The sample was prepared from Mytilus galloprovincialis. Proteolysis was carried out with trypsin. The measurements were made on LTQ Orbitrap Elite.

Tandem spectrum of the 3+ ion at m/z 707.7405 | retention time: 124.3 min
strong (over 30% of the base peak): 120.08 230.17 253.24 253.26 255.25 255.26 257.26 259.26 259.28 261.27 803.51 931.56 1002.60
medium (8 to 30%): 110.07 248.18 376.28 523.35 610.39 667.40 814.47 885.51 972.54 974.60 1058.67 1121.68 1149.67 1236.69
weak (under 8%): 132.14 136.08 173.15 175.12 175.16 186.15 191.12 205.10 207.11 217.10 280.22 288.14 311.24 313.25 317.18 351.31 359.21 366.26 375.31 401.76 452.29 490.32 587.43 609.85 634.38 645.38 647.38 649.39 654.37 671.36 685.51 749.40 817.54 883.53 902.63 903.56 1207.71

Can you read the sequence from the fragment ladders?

Given a precursor m/z of 707.7405 and a charge of 3+, the neutral mass equals 2120.200 Da.

y ions read from the C-terminal end; the starting point is water plus a proton (19.018):
y1 376.28: +357.26 = K(+229.16)
y2 523.35: +147.07 = F
y3 610.39: +87.04 = S
y4 667.40: +57.01 = G
y5 814.47: +147.07 = F
y6 885.51: +71.04 = A
y7 972.54: +87.03 = S
Subtracting the last y ion from MH+: 1148.67 = a gap that this step does not resolve

The b series is read from the N-terminus and starts from a proton (1.007):
b1 587.43: +586.42 = K(+229.16) with the terminal +229.16
b3 803.51: +216.08 = possibly D + T, or E + S (order not shown)
b5 1002.60: +199.09 = possibly A + Q (order not shown)
b6 1149.67: +147.07 = F

That gives (+229.16)-K(+229.16)[216.08][199.09]FSAFGSFK(+229.16); these steps do not settle the rest.

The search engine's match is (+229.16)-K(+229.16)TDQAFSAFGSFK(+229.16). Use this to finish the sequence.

Gap 216.08 -> TD (216.075)
Gap 199.09 -> QA (199.096)
The whole peptide comes to 2120.187 Da, against 2120.200 measured.

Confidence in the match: 99%
Fragment annotation: 120.08 imm. F | 230.17 intact tag | 376.28 y1 | 523.35 y2 | 587.43 b1 | 609.85 b7-18^2 | 610.39 y3 | 649.39 y4-18 | 654.37 b8^2 | 667.40 y4 | 803.51 b3 | 814.47 y5 | 885.51 y6 | 972.54 y7 | 1002.60 b5 | 1121.68 a6 | 1149.67 b6